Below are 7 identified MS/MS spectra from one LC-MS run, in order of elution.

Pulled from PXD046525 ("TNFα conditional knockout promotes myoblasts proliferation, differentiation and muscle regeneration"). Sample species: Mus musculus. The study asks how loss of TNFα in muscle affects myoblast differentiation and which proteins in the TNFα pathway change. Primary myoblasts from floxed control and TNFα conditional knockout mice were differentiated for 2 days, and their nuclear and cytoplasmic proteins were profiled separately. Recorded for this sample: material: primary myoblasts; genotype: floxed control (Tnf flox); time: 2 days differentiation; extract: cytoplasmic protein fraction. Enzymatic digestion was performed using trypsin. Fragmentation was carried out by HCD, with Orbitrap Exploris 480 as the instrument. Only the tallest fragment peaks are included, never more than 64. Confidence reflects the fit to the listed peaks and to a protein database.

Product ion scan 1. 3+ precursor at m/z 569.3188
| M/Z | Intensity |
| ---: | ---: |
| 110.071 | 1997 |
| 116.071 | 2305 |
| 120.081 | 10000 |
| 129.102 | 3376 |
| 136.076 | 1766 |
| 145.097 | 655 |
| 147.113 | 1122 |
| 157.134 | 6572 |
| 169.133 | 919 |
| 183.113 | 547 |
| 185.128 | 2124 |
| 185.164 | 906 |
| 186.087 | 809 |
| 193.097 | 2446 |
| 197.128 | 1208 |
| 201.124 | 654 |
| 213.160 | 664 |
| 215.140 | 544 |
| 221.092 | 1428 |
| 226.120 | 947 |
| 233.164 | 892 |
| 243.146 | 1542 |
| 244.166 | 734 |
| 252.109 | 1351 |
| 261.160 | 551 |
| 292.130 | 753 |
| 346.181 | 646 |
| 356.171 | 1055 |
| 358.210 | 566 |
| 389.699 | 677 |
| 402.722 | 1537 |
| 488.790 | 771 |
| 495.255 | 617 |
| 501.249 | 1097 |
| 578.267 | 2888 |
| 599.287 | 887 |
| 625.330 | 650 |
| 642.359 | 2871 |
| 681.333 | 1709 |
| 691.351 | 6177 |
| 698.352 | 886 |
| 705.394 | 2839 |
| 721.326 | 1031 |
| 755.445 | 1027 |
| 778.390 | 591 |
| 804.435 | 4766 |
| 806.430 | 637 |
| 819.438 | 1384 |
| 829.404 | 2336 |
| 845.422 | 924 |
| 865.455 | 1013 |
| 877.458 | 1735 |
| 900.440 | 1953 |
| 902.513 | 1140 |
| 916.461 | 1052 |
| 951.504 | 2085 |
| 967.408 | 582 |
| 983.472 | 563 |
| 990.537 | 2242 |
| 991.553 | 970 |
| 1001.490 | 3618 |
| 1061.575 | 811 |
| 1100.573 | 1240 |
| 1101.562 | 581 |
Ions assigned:
116.071 → y1
244.166 → y2
358.210 → y3
642.359 → y6
755.445 → y7
902.513 → y8
252.109 → b2
578.267 → b6
691.351 → b7
346.181 → b7++
804.435 → b8
402.722 → b8++
951.504 → b9
625.330 → b12++
110.071 → imm(H)
120.081 → imm(F)
First choice: HNPTGAILFLGQVNKP
How sure: 0.99
PTMs: none
Molecular formula: C78H124N22O21
Share of listed intensity explained: 39%
Protein match: Glia-derived nexin (Serpine2, Q07235)
Observed mass: 1704.935 Da
Residues the ladder does not order: H1-N2, P3-A6, G11-Q12
Further peaks fit a co-eluting peptide: ALAFHPVEPVLVTASEDHTLK, charge 4, m/z 569.31; its peaks: y1 147.113, b2 185.128, y7 829.404, b8 865.455, y8 900.440, y9 1001.490, b10 1061.575

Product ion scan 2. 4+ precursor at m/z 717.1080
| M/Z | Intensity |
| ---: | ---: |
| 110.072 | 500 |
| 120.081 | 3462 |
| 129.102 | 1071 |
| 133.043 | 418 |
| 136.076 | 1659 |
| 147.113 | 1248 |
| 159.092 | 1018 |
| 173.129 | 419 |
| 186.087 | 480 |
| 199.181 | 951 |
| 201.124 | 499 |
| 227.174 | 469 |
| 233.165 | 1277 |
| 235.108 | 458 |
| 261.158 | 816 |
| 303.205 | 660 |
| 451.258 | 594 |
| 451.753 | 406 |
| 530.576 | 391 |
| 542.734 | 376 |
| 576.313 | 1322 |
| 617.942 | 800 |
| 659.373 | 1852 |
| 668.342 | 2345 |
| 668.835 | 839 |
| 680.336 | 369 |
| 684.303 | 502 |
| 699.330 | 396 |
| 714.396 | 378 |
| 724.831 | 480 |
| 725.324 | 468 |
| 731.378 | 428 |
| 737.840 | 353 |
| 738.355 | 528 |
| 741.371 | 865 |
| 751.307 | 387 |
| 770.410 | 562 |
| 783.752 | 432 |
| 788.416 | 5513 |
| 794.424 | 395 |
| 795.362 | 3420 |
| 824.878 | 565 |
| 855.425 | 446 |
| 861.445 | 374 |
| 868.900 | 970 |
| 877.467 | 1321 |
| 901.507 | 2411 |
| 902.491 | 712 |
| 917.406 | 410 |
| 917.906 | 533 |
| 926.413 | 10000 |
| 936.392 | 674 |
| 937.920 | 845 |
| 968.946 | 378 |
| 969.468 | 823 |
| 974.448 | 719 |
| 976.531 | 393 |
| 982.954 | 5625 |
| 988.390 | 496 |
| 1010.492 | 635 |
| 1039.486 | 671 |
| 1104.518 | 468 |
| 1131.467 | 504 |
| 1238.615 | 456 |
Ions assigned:
147.113 → y1
303.205 → y3
659.373 → y6
788.416 → y7
901.507 → y8
451.258 → y8++
1010.492 → y17++
731.378 → b6
680.336 → b11++
737.840 → b12++
795.362 → b13++
530.576 → b13+++
868.900 → b14++
926.413 → b15++
617.942 → b15+++
982.954 → b16++
1039.486 → b17++
129.102 → y1-H2O
770.410 → y7-H2O
917.406 → b15-H2O++
917.906 → b15-NH3++
974.448 → b16-NH3++
199.181 → int(LI-CO)
227.174 → int(LI)
235.108 → int(SF)
120.081 → imm(F)
First choice: KRPSFDDRLEDDDFDLIEENLGVK
How sure: 0.90
PTMs: none
Molecular formula: C124H193N33O45
Share of listed intensity explained: 63%
Protein match: Transcription elongation factor SPT6 (Supt6h, Q62383)
Observed mass: 2864.403 Da
Residues the ladder does not order: K1-D6, R8-D11, E19-L21, G22-V23

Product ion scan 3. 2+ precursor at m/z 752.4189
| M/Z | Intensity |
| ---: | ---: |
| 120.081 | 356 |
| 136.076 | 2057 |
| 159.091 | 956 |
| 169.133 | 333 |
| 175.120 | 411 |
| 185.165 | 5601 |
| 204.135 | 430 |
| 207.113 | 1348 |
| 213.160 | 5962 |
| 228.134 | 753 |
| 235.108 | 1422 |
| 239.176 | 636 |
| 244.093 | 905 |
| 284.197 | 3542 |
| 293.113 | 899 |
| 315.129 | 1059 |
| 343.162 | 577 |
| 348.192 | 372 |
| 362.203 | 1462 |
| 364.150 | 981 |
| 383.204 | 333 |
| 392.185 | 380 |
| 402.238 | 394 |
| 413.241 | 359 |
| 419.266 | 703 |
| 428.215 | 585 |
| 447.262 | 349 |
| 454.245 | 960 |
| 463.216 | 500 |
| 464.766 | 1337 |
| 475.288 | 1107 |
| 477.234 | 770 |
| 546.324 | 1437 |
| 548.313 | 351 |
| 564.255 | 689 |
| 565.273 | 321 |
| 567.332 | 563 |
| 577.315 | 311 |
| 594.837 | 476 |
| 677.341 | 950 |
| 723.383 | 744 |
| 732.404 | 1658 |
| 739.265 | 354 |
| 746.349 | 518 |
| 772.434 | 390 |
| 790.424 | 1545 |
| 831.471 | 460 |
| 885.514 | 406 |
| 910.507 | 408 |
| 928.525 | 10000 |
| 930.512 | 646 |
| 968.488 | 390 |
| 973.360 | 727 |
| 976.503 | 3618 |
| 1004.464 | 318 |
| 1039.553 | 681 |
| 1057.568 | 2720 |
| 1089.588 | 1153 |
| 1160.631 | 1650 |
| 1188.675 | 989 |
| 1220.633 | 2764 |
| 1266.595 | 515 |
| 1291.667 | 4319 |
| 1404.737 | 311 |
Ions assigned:
175.120 → y1
447.262 → y4
548.313 → y5
1089.588 → y9
1220.633 → y10
1291.667 → y11
1404.737 → y12
213.160 → b2
284.197 → b3
1057.568 → b9
1039.553 → b9-H2O
185.165 → a2
159.091 → imm(W)
First choice: VLAMRQAWTKSGR
How sure: 0.95
PTMs: none
Molecular formula: C65H110N22O17S
Share of listed intensity explained: 36%
Protein match: Protein-tyrosine sulfotransferase 2 (Tpst2, O88856)
Observed mass: 1502.823 Da
Residues the ladder does not order: R5-W8, K10-G12

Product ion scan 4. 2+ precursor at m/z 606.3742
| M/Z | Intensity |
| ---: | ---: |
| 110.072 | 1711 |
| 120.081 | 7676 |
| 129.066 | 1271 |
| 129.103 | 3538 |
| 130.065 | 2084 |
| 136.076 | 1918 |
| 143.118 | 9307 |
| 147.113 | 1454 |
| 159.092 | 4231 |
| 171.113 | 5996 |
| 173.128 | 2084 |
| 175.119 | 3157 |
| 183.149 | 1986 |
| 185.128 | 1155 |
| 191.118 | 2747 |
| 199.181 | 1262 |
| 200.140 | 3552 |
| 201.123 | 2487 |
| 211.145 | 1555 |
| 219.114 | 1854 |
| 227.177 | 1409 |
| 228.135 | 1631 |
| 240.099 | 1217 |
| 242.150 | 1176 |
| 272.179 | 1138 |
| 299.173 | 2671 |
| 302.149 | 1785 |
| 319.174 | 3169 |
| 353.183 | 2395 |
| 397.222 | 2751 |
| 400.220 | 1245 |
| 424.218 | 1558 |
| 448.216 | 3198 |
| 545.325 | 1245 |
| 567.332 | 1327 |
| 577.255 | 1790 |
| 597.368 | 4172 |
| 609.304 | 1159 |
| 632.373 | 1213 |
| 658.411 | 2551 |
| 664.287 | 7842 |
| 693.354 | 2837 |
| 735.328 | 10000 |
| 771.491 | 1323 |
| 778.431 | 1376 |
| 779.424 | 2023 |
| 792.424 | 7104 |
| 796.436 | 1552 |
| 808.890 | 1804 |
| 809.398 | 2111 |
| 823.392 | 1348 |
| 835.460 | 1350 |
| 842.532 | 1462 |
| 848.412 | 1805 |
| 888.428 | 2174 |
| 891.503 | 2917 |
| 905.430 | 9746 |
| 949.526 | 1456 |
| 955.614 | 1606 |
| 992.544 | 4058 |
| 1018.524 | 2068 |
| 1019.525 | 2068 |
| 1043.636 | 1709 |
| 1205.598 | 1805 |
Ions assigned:
147.113 → y1
545.325 → y5
658.411 → y6
771.491 → y7
842.532 → y8
955.614 → y9
129.103 → y1-H2O
240.099 → b2-NH3
353.183 → b3-NH3
424.218 → b4-NH3
835.460 → b8-H2O
949.526 → b9-NH3
597.368 → p-H2O++
First choice: QQLAILADLVK
How sure: 0.90
PTMs: none
Molecular formula: C55H98N14O16
Share of listed intensity explained: 15%
Protein match: Ectonucleoside triphosphate diphosphohydrolase 7 (Entpd7, Q3TCT4)
Observed mass: 1210.734 Da
Residues the ladder does not order: A7-V10
Further peaks fit a co-eluting peptide: GLQTPLWIGLASEEGSR, charge 3, m/z 605.32; its peaks: b2 171.113, y1 175.119, b3 299.173, y3 319.174, b4 400.220, y4 448.216, y5 577.255, y6 664.287, y7 735.328, b7 796.436, y8 848.412, y9 905.430

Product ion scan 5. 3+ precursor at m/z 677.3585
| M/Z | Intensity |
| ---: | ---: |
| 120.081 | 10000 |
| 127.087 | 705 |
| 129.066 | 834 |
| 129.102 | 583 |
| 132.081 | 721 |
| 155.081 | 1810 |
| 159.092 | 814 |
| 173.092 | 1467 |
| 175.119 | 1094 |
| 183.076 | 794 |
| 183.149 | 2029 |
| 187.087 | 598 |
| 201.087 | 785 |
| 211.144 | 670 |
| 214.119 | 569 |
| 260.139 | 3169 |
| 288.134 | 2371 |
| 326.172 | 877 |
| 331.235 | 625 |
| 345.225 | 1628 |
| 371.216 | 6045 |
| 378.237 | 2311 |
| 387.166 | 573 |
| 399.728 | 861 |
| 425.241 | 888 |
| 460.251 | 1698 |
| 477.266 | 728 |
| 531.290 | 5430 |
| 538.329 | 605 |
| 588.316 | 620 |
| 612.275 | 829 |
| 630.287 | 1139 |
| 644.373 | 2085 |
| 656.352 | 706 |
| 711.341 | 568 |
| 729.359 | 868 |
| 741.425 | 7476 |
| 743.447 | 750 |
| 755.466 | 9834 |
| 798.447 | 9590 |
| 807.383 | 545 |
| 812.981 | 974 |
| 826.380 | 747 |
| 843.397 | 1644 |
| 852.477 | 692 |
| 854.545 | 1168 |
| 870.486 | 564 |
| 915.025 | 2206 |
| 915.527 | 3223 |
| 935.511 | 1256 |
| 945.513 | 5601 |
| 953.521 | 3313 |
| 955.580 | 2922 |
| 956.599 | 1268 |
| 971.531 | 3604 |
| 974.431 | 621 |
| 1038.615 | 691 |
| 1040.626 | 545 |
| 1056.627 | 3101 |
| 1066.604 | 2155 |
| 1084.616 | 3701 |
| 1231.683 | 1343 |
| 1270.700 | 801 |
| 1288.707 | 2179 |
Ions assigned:
331.235 → y3
755.466 → y7
378.237 → y7++
854.545 → y8
955.580 → y9
1056.627 → y10
288.134 → b2
630.287 → b6
729.359 → b7
843.397 → b8
974.431 → b9
129.102 → y1-H2O
1038.615 → y10-H2O
741.425 → y14-H2O++
612.275 → b6-H2O
711.341 → b7-H2O
826.380 → b8-NH3
260.139 → a2
326.172 → int(VPE)
425.241 → int(VPEV)
159.092 → imm(W)
First choice: TWGADVVNMTTVPEVVLAK
How sure: 0.99
PTMs: none
Molecular formula: C91H148N22O28S
Share of listed intensity explained: 33%
Protein match: S-methyl-5'-thioadenosine phosphorylase (Mtap, Q9CQ65)
Observed mass: 2029.054 Da
Residues the ladder does not order: T1-W2, G3-V6, P13-V16, L17-K19
Further peaks fit a co-eluting peptide: EAGFLRPVTIFGPIADVAR, charge 3, m/z 677.05; its peaks: y1 175.119, b2 201.087, y3 345.225, y4 460.251, y5 531.290, y6 644.373, y8 798.447, b8 870.486, y9 945.513, b9 971.531, b10 1084.616, b11 1231.683, b12 1288.707

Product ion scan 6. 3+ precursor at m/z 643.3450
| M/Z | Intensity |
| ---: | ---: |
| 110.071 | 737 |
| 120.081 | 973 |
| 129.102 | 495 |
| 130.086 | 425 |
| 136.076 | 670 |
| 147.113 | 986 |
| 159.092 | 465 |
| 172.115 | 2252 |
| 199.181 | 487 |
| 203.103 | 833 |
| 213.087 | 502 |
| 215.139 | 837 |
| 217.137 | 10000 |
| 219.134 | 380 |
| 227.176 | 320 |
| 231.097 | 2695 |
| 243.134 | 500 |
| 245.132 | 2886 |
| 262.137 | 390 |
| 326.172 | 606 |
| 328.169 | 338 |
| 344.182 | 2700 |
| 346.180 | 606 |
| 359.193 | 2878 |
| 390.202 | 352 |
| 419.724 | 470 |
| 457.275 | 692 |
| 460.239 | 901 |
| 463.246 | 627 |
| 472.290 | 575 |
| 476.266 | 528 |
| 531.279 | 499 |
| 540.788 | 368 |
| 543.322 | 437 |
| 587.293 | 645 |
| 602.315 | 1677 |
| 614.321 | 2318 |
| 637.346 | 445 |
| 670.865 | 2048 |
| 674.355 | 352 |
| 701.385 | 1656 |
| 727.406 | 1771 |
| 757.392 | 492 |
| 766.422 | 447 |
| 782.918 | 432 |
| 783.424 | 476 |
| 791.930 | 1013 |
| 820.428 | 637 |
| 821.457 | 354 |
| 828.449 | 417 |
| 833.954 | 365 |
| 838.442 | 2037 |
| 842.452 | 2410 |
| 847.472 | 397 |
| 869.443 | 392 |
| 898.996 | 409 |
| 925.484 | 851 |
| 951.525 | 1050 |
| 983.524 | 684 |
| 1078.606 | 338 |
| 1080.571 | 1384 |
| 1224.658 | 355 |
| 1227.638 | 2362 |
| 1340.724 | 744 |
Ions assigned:
147.113 → y1
262.137 → y2
359.193 → y3
460.239 → y4
531.279 → y5
602.315 → y6
838.442 → y8
419.724 → y8++
951.525 → y9
476.266 → y9++
1080.571 → y10
540.788 → y10++
1340.724 → y12
670.865 → y12++
727.406 → y13++
791.930 → y14++
842.452 → y15++
898.996 → y16++
245.132 → b2
346.180 → b3
701.385 → b6
1227.638 → b10
614.321 → b10++
833.954 → b15++
129.102 → y1-H2O
130.086 → y1-NH3
820.428 → y8-H2O
782.918 → y14-H2O++
783.424 → y14-NH3++
328.169 → b3-H2O
217.137 → a2
637.346 → p-H2O+++
199.181 → int(LL-CO)
203.103 → int(TE-CO)
213.087 → int(PD)
215.139 → int(LT)
227.176 → int(LL)
231.097 → int(TE)
243.134 → int(EL)
326.172 → int(LTE-H2O)
344.182 → int(LTE)
390.202 → int(LFE)
110.071 → imm(H)
120.081 → imm(F)
First choice: MLTELLFELHVAATPDK
How sure: 0.99
PTMs: none
Molecular formula: C88H142N20O26S
Share of listed intensity explained: 83%
Protein match: Protein Noxp20 (Fam114a1, Q9D281)
Observed mass: 1927.013 Da
Residues the ladder does not order: none

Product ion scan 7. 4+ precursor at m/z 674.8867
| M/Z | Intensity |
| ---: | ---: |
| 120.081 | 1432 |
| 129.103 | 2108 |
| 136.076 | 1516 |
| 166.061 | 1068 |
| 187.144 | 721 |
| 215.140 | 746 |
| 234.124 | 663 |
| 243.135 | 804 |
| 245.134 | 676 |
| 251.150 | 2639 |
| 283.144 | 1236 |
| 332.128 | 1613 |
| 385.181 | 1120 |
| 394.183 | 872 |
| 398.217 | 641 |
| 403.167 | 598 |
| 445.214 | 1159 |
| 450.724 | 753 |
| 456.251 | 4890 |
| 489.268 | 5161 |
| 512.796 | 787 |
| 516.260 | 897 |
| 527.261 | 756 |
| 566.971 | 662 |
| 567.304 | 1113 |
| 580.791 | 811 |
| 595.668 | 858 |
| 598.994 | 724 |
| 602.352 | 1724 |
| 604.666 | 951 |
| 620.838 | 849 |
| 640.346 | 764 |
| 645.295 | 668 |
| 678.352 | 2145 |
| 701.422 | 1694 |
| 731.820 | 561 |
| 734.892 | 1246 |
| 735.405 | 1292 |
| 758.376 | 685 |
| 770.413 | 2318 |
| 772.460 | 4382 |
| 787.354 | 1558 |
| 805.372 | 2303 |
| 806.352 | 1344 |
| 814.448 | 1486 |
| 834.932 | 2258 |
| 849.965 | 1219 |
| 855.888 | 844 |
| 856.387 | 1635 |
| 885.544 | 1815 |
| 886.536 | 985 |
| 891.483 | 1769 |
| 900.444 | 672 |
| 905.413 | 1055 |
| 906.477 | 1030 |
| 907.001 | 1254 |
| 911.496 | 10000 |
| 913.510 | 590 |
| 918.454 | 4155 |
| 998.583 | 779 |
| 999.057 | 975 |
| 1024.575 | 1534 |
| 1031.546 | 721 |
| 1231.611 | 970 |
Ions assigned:
489.268 → y5
245.134 → y5++
602.352 → y6
701.422 → y7
772.460 → y8
885.544 → y9
251.150 → b2
398.217 → b3
527.261 → b4
640.346 → b5
849.965 → b14++
566.971 → b14+++
604.666 → b15+++
129.103 → y1-H2O
120.081 → imm(F)
567.304 → b14+++ 13C
First choice: IHFELGKPFKPFEQLLAVLPSASK
How sure: 0.90
PTMs: none
Molecular formula: C130H202N30O32
Share of listed intensity explained: 29%
Protein match: 5'-3' exoribonuclease 1 (Xrn1, P97789)
Observed mass: 2695.518 Da
Residues the ladder does not order: I1-H2, G6-Q14, P20-K24